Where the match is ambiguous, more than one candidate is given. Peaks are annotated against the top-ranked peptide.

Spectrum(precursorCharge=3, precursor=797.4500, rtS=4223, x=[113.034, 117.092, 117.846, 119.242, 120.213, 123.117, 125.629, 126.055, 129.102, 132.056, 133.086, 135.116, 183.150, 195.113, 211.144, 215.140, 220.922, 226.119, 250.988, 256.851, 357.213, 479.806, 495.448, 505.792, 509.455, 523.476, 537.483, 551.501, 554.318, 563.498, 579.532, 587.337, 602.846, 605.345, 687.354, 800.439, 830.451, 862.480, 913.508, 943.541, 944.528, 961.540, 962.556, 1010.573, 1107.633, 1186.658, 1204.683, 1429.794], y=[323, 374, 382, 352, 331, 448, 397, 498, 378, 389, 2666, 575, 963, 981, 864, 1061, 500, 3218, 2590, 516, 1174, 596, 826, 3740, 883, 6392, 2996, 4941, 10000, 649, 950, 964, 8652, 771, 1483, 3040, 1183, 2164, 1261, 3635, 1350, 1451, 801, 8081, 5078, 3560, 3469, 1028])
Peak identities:
y5	687.354
y6 +L	800.439
y8 +PL	1010.573
y8++	505.792
y9 +P	1107.633
y9++	554.318
y10 +P	1204.683
y10++	602.846
y12 +PQ	1429.794
b4	357.213
b9	862.480
b10 +V	961.540
b12 +PQ	1186.658
b10-H2O	943.541
internal-PI-CO	183.150
internal-PP	195.113
internal-PI	211.144
internal-IT	215.140
internal-PQ	226.119
internal-PIAHSV	605.345
Match: AAITPIAHSVPQPPPLLQQQQR, probable, 90%
Modified residues: none; Calculated monoisotopic mass: 2389.3230 Da; Explained intensity: 65%; Backbone bonds with an ion: 8 of 21; Taxon: Homo sapiens; Measured neutral mass: 2389.328 Da; Order not fixed by the main ion series: A1-T4, P5-S9, P11-Q12, P15-L16, Q18-R22

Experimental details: Species of origin: Homo sapiens. Fragmentation = HCD.